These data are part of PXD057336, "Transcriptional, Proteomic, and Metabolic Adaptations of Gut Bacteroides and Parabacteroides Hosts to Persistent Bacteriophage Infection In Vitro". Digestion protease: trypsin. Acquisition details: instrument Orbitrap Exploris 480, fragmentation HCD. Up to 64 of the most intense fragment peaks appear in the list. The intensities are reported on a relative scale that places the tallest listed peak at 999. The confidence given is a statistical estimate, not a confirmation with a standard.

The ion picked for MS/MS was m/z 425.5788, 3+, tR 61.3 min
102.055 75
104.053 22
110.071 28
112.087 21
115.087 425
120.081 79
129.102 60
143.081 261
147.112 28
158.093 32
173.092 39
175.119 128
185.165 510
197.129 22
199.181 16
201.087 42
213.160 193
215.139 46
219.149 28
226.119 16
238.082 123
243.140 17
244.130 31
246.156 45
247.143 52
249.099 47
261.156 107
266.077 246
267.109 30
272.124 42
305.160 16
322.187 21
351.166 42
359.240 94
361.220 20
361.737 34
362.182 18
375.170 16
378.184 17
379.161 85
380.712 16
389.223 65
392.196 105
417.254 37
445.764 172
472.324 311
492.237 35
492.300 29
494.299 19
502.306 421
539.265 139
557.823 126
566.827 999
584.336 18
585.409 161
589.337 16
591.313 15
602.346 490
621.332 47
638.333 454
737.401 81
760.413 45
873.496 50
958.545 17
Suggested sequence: AAEIIREGLFR
Estimated confidence: 0.99
Molecular formula: C57H95N17O16; Monoisotopic mass: 1273.7143 Da; Error: +0.2 ppm; Bonds covered: 8 of 10; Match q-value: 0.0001; Observed mass: 1273.715 Da
Interpreted peaks: 102.055 is imm. E, 112.087 is imm. R-NH3, 115.087 is a2, 120.081 is imm. F, 143.081 is b2, 158.093 is y1-NH3, 173.092 is int AE-CO, 175.119 is y1, 201.087 is int AE, 244.130 is a3, 272.124 is b3, 305.160 is y2-NH3, 322.187 is y2, 380.712 is y6-NH3 2+, 389.223 is y6 2+, 445.764 is y7 2+, 502.306 is y8 2+, 557.823 is y9-H2O 2+, 566.827 is y9 2+, 602.346 is y10 2+, 621.332 is y5, 760.413 is y6-NH3, 873.496 is y7-NH3
Probably mixed in: LVVFMNK, charge 2, m/z 425.75; its peaks: 147.112 is y1, 213.160 is b2, 261.156 is y2, 392.196 is y3, 539.265 is y4, 638.333 is y5, 737.401 is y6